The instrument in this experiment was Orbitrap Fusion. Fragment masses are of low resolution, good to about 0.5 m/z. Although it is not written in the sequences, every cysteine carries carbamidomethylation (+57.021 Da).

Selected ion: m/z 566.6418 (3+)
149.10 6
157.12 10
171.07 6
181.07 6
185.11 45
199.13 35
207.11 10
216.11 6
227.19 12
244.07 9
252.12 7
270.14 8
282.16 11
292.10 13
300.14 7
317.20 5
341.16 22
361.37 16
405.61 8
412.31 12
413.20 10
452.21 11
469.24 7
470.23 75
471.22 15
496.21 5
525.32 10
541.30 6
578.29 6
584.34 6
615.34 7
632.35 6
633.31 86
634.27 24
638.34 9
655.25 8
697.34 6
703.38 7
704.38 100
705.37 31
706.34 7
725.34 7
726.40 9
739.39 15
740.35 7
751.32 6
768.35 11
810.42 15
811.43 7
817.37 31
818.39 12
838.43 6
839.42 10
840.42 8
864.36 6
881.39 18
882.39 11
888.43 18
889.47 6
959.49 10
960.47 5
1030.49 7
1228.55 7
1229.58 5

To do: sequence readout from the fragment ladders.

The uncharged mass of the precursor at m/z 566.6418 (3+) is 1696.904 Da.

y-ion ladder, read starting at the C-terminus, from H2O plus a proton (19.018):
y(n) 185.11: +166.09 = a gap, left open
y(n) 300.14: +115.03 = D
y(n) 413.20: +113.06 = L/I
y(n) 633.31: +220.11 = possibly G + Y (order not shown)
y(n) 704.38: +71.07 = A
y(n) 817.37: +112.99 = L/I
y(n) 888.43: +71.06 = A
y(n) 959.49: +71.06 = A
y(n) 1030.49: +71.00 = A
From the end of the y ladder to the whole peptide (MH+): 667.42 = a gap, left open

b series | from N-terminus | start H+ (1.007):
b2 227.19: +226.18 = possibly E + P, or L/I + L/I (order not shown)
b3 341.16: +113.97 = N
b(n) 739.39: +398.23 = a gap, left open
b(n) 810.42: +71.03 = A
b(n) 881.39: +70.97 = A

Between the cleavages of b 341.16 and y 1030.49, by the precursor mass: 327.27 = a gap, left open

Combined: [gap 226.18]N[gap 327.27]AAALA[gap 220.11]LD[gap 166.09]. These steps give only the mass of each gap. I and L are not distinguished.

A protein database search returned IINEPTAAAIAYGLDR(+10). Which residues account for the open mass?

The gap of 226.18 is II, calculated 226.168.
The gap of 327.27 is EPT, calculated 327.143.
The gap of 220.11 is YG, calculated 220.085.
The gap of 166.09 is R(+10), calculated 166.109.
The whole peptide comes to 1696.902 Da, against 1696.904 measured.

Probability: 0.99
Annotation: 185.11 y1, 199.13 a2, 207.11 y3++, 227.19 b2, 282.16 y2-H2O, 300.14 y2, 317.20 y5++, 341.16 b3, 405.61 b8++, 413.20 y3, 452.21 b4-H2O or y4-H2O, 470.23 y4 or b4, 633.31 y5, 634.27 y5 13C, 704.38 y6, 705.37 y6 13C, 739.39 b7, 740.35 b7 13C, 810.42 b8, 811.43 b8 13C, 817.37 y7, 818.39 y7 13C, 881.39 b9, 882.39 b9 13C, 888.43 y8, 889.47 y8 13C, 959.49 y9, 960.47 y9 13C, 1030.49 y10